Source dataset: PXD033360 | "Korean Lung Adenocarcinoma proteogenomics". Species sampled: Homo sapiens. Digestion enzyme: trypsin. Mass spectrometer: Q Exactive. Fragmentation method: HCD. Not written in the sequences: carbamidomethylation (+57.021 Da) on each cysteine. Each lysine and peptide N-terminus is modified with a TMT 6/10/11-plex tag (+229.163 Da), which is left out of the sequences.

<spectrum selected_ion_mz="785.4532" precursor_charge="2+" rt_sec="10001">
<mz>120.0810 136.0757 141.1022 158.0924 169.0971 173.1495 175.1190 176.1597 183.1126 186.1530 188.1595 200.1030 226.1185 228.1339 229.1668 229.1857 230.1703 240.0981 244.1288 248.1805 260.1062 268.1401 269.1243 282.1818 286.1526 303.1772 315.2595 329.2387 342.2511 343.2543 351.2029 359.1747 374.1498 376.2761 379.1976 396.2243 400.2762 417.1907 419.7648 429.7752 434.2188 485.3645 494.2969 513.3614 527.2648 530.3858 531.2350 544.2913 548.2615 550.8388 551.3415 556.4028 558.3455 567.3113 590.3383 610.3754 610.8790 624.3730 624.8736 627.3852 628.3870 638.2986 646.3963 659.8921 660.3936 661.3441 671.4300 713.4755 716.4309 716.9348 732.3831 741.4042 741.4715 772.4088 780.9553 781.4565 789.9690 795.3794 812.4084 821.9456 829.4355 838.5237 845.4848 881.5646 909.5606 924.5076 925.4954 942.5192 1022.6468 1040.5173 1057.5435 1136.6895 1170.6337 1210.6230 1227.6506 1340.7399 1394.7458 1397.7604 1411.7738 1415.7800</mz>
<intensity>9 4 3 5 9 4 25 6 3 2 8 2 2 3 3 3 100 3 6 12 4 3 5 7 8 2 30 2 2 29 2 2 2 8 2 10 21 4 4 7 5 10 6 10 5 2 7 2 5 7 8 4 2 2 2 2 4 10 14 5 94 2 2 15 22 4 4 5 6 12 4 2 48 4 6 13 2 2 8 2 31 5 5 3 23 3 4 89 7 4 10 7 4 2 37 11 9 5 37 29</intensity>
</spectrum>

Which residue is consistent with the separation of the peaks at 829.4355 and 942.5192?
The spacing of 113.0837 matches leucine or isoleucine (L/I), whose residue mass is 113.0841.

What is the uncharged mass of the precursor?
1568.892 Da, found by subtracting 1.00728 from the m/z and multiplying the difference by 2.

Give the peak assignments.
PA-CO internal at 141.1022, y(1)-NH3 at 158.0924, PA internal at 169.0971, y(1) at 175.1190, LN internal at 228.1339, intact tag at 230.1703, MQ internal at 260.1062, LPA internal at 282.1818, y(2)-NH3 at 286.1526, y(2) at 303.1772, a(1) at 315.2595, b(1) at 343.2543, LNM internal at 359.1747, NMQ internal at 374.1498, PALN internal at 396.2243, b(2) at 400.2762, y(3)-NH3 at 417.1907, y(3) at 434.2188, a(3) at 485.3645, b(3) at 513.3614, PALNM internal at 527.2648, y(4)-NH3 at 531.2350, y(4) at 548.2615, b(4)-H2O at 610.3754, b(4) at 628.3870, y(5) at 661.3441, a(5) at 713.4755, y(6) at 732.3831, b(5) at 741.4715, y(7)-NH3 at 812.4084, y(7) at 829.4355, b(6) at 838.5237, a(7) at 881.5646, b(7) at 909.5606, y(8)-NH3 at 925.4954, y(8) at 942.5192, b(8) at 1022.6468, y(9)-NH3 at 1040.5173, y(9) at 1057.5435, b(9) at 1136.6895, y(10) at 1170.6337, y(11)-NH3 at 1210.6230, y(11) at 1227.6506

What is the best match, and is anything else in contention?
{"IGLDLPALNMQR": "99%"}

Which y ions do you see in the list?
y1, y2, y3, y4, y5, y6, y7, y8, y9, y10 and y11.

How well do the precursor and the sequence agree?
The expected m/z is 785.4528, making the error +0.5 ppm.

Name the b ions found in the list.
b1, b2, b3, b4, b5, b6, b7, b8 and b9.